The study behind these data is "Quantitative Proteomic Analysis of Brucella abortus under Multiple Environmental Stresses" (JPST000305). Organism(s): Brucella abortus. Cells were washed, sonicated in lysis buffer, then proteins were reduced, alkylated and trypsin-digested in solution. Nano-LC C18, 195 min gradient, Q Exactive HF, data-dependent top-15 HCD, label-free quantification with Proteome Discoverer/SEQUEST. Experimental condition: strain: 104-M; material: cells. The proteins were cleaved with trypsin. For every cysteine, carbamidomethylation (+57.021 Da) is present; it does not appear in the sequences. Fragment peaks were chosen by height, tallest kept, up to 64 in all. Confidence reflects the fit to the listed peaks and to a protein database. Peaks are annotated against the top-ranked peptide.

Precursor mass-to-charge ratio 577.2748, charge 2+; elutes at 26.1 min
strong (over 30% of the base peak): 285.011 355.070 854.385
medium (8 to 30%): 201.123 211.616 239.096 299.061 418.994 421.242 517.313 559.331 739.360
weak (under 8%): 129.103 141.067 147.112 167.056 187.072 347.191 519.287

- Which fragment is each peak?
  147.112 y1 +K; 347.191 y3 +EA; 519.287 y5 +TA; 739.360 y7 +YG; 854.385 y8 +D; 187.072 b2 +AD; 129.103 y1-H2O; 201.123 y2-NH3

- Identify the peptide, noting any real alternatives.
  ADIDYGTAEAK - 99%

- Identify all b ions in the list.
  b2.